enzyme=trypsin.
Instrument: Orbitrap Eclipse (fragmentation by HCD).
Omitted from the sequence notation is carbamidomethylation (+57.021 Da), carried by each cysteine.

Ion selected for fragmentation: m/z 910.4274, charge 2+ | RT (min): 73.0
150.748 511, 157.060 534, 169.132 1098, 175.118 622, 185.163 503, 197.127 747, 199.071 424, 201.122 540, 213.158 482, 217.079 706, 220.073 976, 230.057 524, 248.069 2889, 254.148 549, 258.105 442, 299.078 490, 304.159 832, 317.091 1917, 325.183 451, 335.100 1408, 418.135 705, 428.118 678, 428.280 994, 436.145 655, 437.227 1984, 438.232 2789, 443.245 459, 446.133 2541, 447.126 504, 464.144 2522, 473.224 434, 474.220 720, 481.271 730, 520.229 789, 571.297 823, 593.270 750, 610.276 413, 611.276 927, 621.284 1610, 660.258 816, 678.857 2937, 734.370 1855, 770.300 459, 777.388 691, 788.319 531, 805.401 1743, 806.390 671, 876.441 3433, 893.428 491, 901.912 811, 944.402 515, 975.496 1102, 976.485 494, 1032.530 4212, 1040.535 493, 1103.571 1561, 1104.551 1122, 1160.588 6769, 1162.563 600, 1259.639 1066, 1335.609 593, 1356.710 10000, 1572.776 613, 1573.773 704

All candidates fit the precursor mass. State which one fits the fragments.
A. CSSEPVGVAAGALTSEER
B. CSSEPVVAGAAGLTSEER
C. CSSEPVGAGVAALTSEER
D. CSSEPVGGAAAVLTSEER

Candidate C. b and y ions matched to peaks: 16 for A, 14 for B, 21 for C and 16 for D.

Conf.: 99%
Peak assignments: 169.132 = int PV-CO, 175.118 = y1+, 197.127 = int PV, 199.071 = int SE-H2O, 217.079 = int SE, 220.073 = a2+, 230.057 = b2-H2O+, 248.069 = b2+, 254.148 = int PVG, 304.159 = y2+, 317.091 = b3-H2O+, 325.183 = int PVGA, 335.100 = b3+, 436.145 = a4+, 446.133 = b4-H2O+, 464.144 = b4+, 520.229 = y4+, 621.284 = y5+, 660.258 = b6+, 678.857 = y14++, 734.370 = y6+, 770.300 = b8-H2O+, 788.319 = b8+, 805.401 = y7+, 876.441 = y8+, 901.912 = p-NH3++, 944.402 = b10+, 975.496 = y9+, 1032.530 = y10+, 1103.571 = y11+, 1160.588 = y12+, 1259.639 = y13+, 1356.710 = y14+, 1572.776 = y16+, 1573.773 = y16+ 13C